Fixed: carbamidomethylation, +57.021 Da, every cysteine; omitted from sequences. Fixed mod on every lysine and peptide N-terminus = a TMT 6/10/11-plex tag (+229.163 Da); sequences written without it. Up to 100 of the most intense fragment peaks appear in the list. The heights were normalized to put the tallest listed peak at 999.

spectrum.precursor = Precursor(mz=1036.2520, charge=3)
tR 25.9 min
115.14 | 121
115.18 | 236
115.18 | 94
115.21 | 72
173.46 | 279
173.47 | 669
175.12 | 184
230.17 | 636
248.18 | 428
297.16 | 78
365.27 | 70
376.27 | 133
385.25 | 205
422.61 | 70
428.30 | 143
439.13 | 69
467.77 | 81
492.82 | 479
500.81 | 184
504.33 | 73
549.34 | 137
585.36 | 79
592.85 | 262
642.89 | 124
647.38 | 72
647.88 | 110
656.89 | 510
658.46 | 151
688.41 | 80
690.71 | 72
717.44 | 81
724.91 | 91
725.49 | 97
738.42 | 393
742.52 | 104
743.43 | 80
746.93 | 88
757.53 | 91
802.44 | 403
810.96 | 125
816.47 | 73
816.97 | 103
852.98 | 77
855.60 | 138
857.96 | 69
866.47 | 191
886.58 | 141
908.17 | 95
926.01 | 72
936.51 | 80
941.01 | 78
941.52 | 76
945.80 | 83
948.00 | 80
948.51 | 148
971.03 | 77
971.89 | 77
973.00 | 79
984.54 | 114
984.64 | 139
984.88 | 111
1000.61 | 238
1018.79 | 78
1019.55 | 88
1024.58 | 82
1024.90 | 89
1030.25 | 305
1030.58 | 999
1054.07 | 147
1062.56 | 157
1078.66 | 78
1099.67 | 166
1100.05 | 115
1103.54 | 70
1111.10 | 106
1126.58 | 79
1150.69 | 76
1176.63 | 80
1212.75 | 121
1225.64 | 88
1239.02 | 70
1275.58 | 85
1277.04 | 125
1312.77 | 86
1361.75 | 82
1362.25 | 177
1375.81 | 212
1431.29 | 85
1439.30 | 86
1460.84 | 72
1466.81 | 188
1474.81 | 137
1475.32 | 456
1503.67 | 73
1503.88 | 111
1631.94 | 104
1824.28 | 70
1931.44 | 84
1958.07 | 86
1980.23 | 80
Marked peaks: 175.12 is y1, 385.25 is y3, 742.52 is y4, 855.60 is y5, 428.30 is y5^2+, 984.64 is y6, 492.82 is y6^2+, 1099.67 is y7, 1212.75 is y8, 1375.81 is y9, 688.41 is y9^2+, 1503.88 is y10, 1631.94 is y11, 816.47 is y11^2+, 1054.07 is y15^2+, 1111.10 is y16^2+, 658.46 is b2, 757.53 is b3, 886.58 is b4, 1000.61 is b5, 500.81 is b5^2+, 549.34 is b6^2+, 592.85 is b7^2+, 656.89 is b8^2+, 738.42 is b9^2+, 802.44 is b10^2+, 866.47 is b11^2+, 948.00 is b12^2+, 1126.58 is b15^2+, 1361.75 is b17^2+, 1466.81 is b19^2+, 725.49 is y4-NH3, 743.43 is y10-H2O^2+, 647.88 is b8-H2O^2+, 857.96 is b11-NH3^2+, 1030.25 is parent-H2O^3+, 1030.58 is parent-NH3^3+, 230.17 is tag ion, 816.97 is y11^2+ isotope, 948.51 is b12^2+ isotope, 1362.25 is b17^2+ isotope
Assignment: AKVENPSQYQQYLDELKPLR (99%)
Mods: only the fixed ones
Elemental formula: C132[13C]12H231N32[15N]3O40
Intensity explained: 55%
Bonds covered: 17 of 19
Precursor neutral mass: 3105.734 Da

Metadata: Origin (species): Thermochaetoides thermophila. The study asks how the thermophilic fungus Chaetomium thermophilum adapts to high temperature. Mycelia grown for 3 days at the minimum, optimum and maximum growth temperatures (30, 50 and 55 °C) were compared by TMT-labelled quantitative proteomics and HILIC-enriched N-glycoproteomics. Recorded for this sample: strain: CGMCC 3.17990; material: mycelium; medium: CCM medium; time: 3 days growth; temperature: 30, 50 and 55 °C mixed in one TMT set; fraction: 14. Enzyme used for proteolysis: trypsin. The measurements used Q Exactive Plus as the mass spectrometer and HCD for fragmentation.